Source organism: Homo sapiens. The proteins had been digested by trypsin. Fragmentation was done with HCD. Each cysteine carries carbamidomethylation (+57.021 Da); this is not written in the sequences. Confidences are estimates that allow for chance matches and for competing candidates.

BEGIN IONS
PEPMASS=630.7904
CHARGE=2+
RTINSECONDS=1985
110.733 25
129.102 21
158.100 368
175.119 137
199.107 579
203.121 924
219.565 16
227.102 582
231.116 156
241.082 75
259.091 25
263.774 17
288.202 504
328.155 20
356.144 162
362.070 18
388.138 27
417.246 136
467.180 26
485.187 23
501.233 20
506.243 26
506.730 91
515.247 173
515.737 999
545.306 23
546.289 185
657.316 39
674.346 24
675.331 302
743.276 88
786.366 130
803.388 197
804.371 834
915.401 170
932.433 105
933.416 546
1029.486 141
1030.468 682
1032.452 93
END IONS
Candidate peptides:
1. MVPEEEQ[+0.9840]ELR (confidence 0.99)
Theoretical neutral mass: 1259.5704 Da | Backbone bonds with an ion: 8 of 9 | Protein: Retinaldehyde-binding protein 1 (RLBP1, P12271) | Protein positions: 10-19 | Order taken from the database: M1-V2
Labelled peaks: 175.119 y1, 199.107 internal PE-CO, 203.121 a2, 227.102 internal PE, 231.116 b2, 241.082 internal EE-H2O, 259.091 internal EE, 288.202 y2, 356.144 internal PEE, 388.138 internal EEE, 417.246 y3, 485.187 internal PEEE, 506.730 y8-H2O++, 515.737 y8++, 546.289 y4, 657.316 y5-H2O, 675.331 y5, 743.276 internal PEEEQ[+0.9840]E, 786.366 y6-H2O, 804.371 y6, 915.401 y7-H2O, 933.416 y7, 1030.468 y8